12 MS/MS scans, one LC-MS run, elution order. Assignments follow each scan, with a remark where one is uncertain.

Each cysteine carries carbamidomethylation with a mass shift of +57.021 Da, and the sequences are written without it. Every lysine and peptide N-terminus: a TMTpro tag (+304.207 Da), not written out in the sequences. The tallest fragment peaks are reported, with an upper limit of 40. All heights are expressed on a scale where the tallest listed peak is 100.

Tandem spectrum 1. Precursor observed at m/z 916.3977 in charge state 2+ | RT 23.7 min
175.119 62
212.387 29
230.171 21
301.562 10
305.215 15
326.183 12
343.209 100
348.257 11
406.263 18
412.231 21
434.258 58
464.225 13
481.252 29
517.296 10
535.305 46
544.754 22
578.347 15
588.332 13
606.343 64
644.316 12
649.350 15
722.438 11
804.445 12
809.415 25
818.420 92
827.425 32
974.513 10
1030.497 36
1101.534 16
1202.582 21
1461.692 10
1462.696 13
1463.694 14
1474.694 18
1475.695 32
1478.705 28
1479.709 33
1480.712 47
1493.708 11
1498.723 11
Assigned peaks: 175.119 -> y1, 305.215 -> tag ion, 326.183 -> y3-NH3, 343.209 -> y3, 406.263 -> a1, 412.231 -> y4-H3PO4, 434.258 -> b1, 517.296 -> b2-H2O, 535.305 -> b2, 578.347 -> a3, 588.332 -> b3-H2O, 606.343 -> b3, 804.445 -> b5, 974.513 -> b7-H2O
Top candidate: ETAPTSTYS[Phospho]S[Phospho]PAR, 0.40 or ETAPTS[Phospho]TYSS[Phospho]PAR, 0.30 or ETAPTST[Phospho]YSS[Phospho]PAR, 0.20 or ETAPTSTY[Phospho]SS[Phospho]PAR, 0.05
Protein's organism: Mus musculus; Observed mass: 1830.781 Da

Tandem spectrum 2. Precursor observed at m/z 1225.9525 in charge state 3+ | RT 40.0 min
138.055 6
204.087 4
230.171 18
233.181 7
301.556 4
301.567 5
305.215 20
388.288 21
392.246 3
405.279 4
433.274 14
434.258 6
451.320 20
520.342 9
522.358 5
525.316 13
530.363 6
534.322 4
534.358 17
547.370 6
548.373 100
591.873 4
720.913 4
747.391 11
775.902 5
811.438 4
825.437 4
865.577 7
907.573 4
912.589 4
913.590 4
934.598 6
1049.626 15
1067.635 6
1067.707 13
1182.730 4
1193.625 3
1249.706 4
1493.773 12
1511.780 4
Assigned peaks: 305.215 -> tag ion, 405.279 -> a1, 433.274 -> b1, 451.320 -> y1, 520.342 -> internal SK, 525.316 -> b4-H3PO4^2, 530.363 -> y2-H2O, 534.358 -> y4^2, 548.373 -> y2, 591.873 -> y5^2, 720.913 -> y7^2, 747.391 -> b8-H3PO4^2, 775.902 -> b9-H3PO4^2, 825.437 -> b10-H3PO4^2, 865.577 -> b2, 934.598 -> b3-H3PO4, 1049.626 -> b4-H3PO4, 1067.707 -> y4, 1182.730 -> y5, 1249.706 -> b6-H3PO4, 1493.773 -> b8-H3PO4
Top candidate: QKS[Phospho]DAEEDGVTGSQDEEDSKPK, 0.99
Modifications: phosphorylation on S3; Error: +1.4 ppm; Protein's organism: Mus musculus; Observed mass: 3674.836 Da

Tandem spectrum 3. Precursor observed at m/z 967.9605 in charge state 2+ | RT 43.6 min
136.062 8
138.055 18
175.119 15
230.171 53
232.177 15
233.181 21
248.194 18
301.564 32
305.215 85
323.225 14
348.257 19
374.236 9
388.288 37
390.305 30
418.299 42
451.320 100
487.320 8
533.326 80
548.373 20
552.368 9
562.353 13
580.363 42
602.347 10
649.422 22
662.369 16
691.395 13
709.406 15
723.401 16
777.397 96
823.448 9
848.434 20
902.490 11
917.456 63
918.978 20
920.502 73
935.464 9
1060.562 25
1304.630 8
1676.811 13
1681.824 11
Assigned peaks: 305.215 -> tag ion, 390.305 -> a1, 418.299 -> b1, 451.320 -> y1, 533.326 -> b2, 562.353 -> y2-H2O, 580.363 -> y2, 662.369 -> b3, 691.395 -> y3-H2O, 709.406 -> y3, 777.397 -> b4, 823.448 -> y4, 848.434 -> b5, 902.490 -> y5-H2O, 917.456 -> b6-H3PO4, 918.978 -> precursor-H3PO4^2, 920.502 -> y5, 1060.562 -> y7-H3PO4, 1304.630 -> y9-H3PO4
Top candidate: LDEDAS[Phospho]PNEEK, 0.90
Modifications: phosphorylation on S6; Error: -5.3 ppm; Protein's organism: Mus musculus; Observed mass: 1933.906 Da

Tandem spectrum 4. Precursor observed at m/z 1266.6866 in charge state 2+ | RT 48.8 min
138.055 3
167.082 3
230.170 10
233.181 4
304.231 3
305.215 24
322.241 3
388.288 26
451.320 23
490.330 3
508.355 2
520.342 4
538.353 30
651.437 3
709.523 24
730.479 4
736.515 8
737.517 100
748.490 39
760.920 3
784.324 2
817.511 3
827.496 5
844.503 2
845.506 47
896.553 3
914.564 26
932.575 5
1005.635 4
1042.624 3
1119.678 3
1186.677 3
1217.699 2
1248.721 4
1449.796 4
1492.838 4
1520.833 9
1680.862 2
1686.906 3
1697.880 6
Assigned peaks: 305.215 -> tag ion, 451.320 -> y1, 520.342 -> y2-H2O, 538.353 -> y2, 651.437 -> y3, 709.523 -> a1, 730.479 -> y4-H2O, 737.517 -> b1, 748.490 -> y4, 760.920 -> b10^2, 817.511 -> y5-H3PO4, 914.564 -> y6-H3PO4, 1005.635 -> b4, 1042.624 -> y8-H3PO4, 1119.678 -> b5, 1186.677 -> y10-H3PO4, 1217.699 -> precursor-H3PO4^2, 1248.721 -> b6, 1449.796 -> b9, 1492.838 -> a10, 1520.833 -> b10, 1686.906 -> b12-H3PO4, 1697.880 -> y15-H3PO4
Top candidate: KPGNNEGSGAPS[Phospho]PLSK, 0.99
Modifications: phosphorylation on S12; Error: +0.8 ppm; Protein's organism: Mus musculus; Observed mass: 2531.359 Da

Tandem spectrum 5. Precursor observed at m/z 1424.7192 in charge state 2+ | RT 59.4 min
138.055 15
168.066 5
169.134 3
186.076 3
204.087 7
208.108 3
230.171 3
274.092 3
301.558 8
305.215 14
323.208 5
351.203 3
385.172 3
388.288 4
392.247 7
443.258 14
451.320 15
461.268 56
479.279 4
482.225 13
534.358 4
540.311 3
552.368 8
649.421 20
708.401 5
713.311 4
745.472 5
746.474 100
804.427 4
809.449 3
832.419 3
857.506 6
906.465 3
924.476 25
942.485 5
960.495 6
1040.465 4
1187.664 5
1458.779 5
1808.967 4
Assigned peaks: 305.215 -> tag ion, 351.203 -> internal PGPV, 392.247 -> b1, 451.320 -> y1, 461.268 -> b2-H2O, 479.279 -> b2, 534.358 -> y2-H2O, 552.368 -> y2, 649.421 -> y3, 746.474 -> y4, 857.506 -> y5-H2O, 942.485 -> b7-H3PO4, 1040.465 -> b7, 1187.664 -> y8, 1458.779 -> y11, 1808.967 -> y15
Top candidate: SSPPAT[Phospho]DPGPVPSSPSQEPPTK, 0.70 or SS[Phospho]PPATDPGPVPSSPSQEPPTK, 0.15 or anything else, 0.15
Protein's organism: Mus musculus; Observed mass: 2847.424 Da

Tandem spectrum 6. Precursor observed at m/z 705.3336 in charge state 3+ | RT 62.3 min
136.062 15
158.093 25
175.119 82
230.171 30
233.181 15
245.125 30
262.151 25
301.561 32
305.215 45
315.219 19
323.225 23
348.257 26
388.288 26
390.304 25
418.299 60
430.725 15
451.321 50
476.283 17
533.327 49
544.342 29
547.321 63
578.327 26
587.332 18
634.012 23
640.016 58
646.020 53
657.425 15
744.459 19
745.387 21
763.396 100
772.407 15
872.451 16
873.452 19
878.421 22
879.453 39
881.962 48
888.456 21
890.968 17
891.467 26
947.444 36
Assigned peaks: 158.093 -> y1-NH3, 175.119 -> y1, 245.125 -> y2-NH3, 262.151 -> y2, 305.215 -> tag ion, 390.304 -> a1, 418.299 -> b1, 476.283 -> y4, 544.342 -> b3-H3PO4, 547.321 -> y5, 657.425 -> b4-H3PO4, 744.459 -> b5-H3PO4, 745.387 -> y7-H2O, 763.396 -> y7, 878.421 -> y8, 947.444 -> y9-H3PO4
Top candidate: LGS[Phospho]LSARS[Phospho]DSEATISR, 0.75 or LGSLS[Phospho]ARS[Phospho]DSEATISR, 0.15 or LGS[Phospho]LSARSDS[Phospho]EATISR, 0.10
Protein's organism: Mus musculus; Observed mass: 2112.979 Da

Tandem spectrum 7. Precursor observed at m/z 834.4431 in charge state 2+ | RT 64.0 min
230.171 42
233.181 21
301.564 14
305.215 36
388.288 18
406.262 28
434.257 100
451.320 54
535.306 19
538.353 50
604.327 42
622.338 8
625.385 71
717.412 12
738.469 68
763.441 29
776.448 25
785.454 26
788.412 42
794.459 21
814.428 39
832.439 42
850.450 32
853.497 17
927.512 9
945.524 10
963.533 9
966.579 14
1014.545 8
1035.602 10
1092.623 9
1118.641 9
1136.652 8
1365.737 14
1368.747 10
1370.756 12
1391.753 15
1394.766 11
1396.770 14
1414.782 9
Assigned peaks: 305.215 -> tag ion, 406.262 -> a1, 434.257 -> b1, 451.320 -> y1, 535.306 -> b2, 538.353 -> y2, 604.327 -> b3-H3PO4, 625.385 -> y3, 717.412 -> b4-H3PO4, 738.469 -> y4, 785.454 -> precursor-H3PO4^2, 832.439 -> b5-H3PO4, 853.497 -> y5, 945.524 -> b6-H3PO4, 966.579 -> y6, 1035.602 -> y7-H3PO4, 1136.652 -> y8-H3PO4
Top candidate: ETS[Phospho]LDISSK, 0.99
Modifications: phosphorylation on S3; Error: +2.4 ppm; Protein's organism: Mus musculus; Observed mass: 1666.872 Da

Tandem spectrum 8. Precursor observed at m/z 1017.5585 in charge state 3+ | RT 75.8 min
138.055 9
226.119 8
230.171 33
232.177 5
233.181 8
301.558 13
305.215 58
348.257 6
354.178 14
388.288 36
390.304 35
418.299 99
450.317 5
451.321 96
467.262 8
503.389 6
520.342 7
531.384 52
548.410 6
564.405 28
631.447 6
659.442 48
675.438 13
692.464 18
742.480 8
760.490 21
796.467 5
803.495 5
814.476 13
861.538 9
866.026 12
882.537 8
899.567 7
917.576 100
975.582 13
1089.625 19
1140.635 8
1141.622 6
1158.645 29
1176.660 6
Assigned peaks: 226.119 -> internal PQ, 305.215 -> tag ion, 354.178 -> internal PQQ, 390.304 -> a1, 418.299 -> b1, 451.321 -> y1, 467.262 -> internal PQQI, 503.389 -> a2, 531.384 -> b2, 564.405 -> y2, 631.447 -> a3, 659.442 -> b3, 675.438 -> y6^2, 692.464 -> y3, 742.480 -> b4-H2O, 760.490 -> b4, 803.495 -> y4-NH3, 861.538 -> b5, 917.576 -> y5, 975.582 -> b6, 1089.625 -> b7, 1158.645 -> b8-H2O, 1176.660 -> b8
Top candidate: LLQTTNNSPM[Oxidation]NS[Phospho]KPQQIK, 0.75 or LLQTTNNS[Phospho]PM[Oxidation]NSKPQQIK, 0.20
Protein's organism: Mus musculus; Observed mass: 3049.654 Da

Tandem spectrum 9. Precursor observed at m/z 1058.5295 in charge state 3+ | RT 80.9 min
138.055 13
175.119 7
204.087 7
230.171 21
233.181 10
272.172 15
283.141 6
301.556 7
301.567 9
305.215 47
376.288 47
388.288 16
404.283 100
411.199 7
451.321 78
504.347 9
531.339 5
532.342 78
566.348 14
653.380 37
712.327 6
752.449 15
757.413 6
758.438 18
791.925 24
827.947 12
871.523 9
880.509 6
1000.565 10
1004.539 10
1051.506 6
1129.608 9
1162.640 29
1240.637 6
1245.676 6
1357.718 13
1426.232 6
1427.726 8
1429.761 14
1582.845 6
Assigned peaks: 283.141 -> internal PGQ, 305.215 -> tag ion, 376.288 -> a1, 404.283 -> b1, 411.199 -> internal PGQQ, 451.321 -> y1, 504.347 -> a2, 532.342 -> b2, 566.348 -> y2, 653.380 -> y3, 752.449 -> y4, 757.413 -> b10^2, 758.438 -> b4, 791.925 -> b11-H3PO4^2, 871.523 -> b5, 880.509 -> y5, 1000.565 -> b6, 1129.608 -> b7, 1162.640 -> y8, 1245.676 -> y9-CH4SO, 1357.718 -> b9, 1429.761 -> y11-CH4SO, 1582.845 -> b11-H3PO4
Top candidate: VQPEIEELDRS[Phospho]PSM[Oxidation]PGQQVSDK, 0.98
Modifications: phosphorylation on S11 and oxidation on M14; Error: +1.8 ppm; Protein's organism: Mus musculus; Observed mass: 3172.567 Da

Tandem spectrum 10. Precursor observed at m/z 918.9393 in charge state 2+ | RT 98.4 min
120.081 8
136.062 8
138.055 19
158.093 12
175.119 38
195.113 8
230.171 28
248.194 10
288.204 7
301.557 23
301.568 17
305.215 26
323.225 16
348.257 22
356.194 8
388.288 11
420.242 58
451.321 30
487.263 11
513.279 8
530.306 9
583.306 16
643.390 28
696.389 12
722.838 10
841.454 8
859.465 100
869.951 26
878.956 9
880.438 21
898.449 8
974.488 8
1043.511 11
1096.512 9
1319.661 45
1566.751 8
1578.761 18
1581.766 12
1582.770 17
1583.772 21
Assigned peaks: 158.093 -> y1-NH3, 175.119 -> y1, 288.204 -> y2, 305.215 -> tag ion, 356.194 -> internal LNQ, 420.242 -> b1, 513.279 -> y4-NH3, 530.306 -> y4, 583.306 -> b2, 643.390 -> y5, 696.389 -> b3, 841.454 -> y7-H2O, 859.465 -> y7, 869.951 -> precursor-H3PO4^2, 880.438 -> b5-H3PO4, 974.488 -> y8, 1043.511 -> y9-H3PO4, 1096.512 -> b7-H3PO4, 1319.661 -> y11-H3PO4
Top candidate: DYLS[Phospho]DSELNQLR, 0.95
Modifications: phosphorylation on S4; Error: +0.7 ppm; Protein's organism: Mus musculus; Observed mass: 1835.864 Da

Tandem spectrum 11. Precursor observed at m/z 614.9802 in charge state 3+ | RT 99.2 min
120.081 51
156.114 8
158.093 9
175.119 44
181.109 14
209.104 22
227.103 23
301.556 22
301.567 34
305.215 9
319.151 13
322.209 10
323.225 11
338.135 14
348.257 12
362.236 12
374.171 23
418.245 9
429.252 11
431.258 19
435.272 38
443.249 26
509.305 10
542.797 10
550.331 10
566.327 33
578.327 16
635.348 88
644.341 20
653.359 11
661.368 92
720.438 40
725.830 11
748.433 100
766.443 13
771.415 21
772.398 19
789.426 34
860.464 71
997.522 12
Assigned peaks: 120.081 -> F immonium, 158.093 -> y1-NH3, 175.119 -> y1, 181.109 -> internal HA-CO, 209.104 -> internal HA, 227.103 -> internal PE, 305.215 -> tag ion, 362.236 -> b1, 374.171 -> internal PEF, 418.245 -> y3-NH3, 431.258 -> b2-H3PO4, 435.272 -> y3, 443.249 -> b6-H3PO4^2, 542.797 -> b8-H3PO4^2, 578.327 -> b3-H3PO4, 635.348 -> b4-H3PO4, 644.341 -> y5-NH3, 661.368 -> y5, 748.433 -> b5-H3PO4, 771.415 -> y6-H2O, 772.398 -> y6-NH3, 789.426 -> y6, 860.464 -> y7, 997.522 -> y8
Top candidate: GS[Phospho]FGLHAQPEFLR, 0.99
Modifications: phosphorylation on S2; Error: +2.0 ppm; Protein's organism: Mus musculus; Observed mass: 1841.919 Da

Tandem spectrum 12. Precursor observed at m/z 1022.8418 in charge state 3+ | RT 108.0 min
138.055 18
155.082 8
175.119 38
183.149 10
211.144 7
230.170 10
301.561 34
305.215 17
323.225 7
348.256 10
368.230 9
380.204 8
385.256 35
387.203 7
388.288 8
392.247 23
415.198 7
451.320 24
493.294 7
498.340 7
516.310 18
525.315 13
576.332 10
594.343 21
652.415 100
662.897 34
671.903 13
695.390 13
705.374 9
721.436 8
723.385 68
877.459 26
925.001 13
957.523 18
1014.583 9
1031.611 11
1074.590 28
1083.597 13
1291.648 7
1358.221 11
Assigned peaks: 155.082 -> internal PG, 175.119 -> y1, 183.149 -> internal LP-CO, 211.144 -> internal LP, 305.215 -> tag ion, 368.230 -> y3-NH3, 385.256 -> y3, 392.247 -> b1, 415.198 -> internal PPGY, 493.294 -> b2, 498.340 -> y4, 516.310 -> y10-H3PO4^2, 576.332 -> b3-H2O, 594.343 -> b3, 652.415 -> y6, 662.897 -> y13-H3PO4^2, 695.390 -> a4, 705.374 -> b4-H2O, 721.436 -> y7-H3PO4, 723.385 -> b4, 877.459 -> b6, 1031.611 -> y10-H3PO4, 1291.648 -> b10
Top candidate: STTEPGPPGYSVS[Phospho]PPVPGRS[Phospho]PGLPIR, 0.80 or STTEPGPPGYS[Phospho]VSPPVPGRS[Phospho]PGLPIR, 0.15
Protein's organism: Mus musculus; Observed mass: 3065.504 Da

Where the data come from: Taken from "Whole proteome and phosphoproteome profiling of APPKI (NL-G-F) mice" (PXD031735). The specimen is from Mus musculus. Brains lysed, digested, labeled with 16 TMT tags and pooled; basic pH RP fractionation, 95% phosphopeptide enrichment and 5% whole proteome; nano-LC 2.5 h (proteome) or 4 h (phospho) gradient on Q Exactive HF. Recorded for this sample: material: brain. Proteins were proteolysed with trypsin. Acquired on Q Exactive HF with HCD.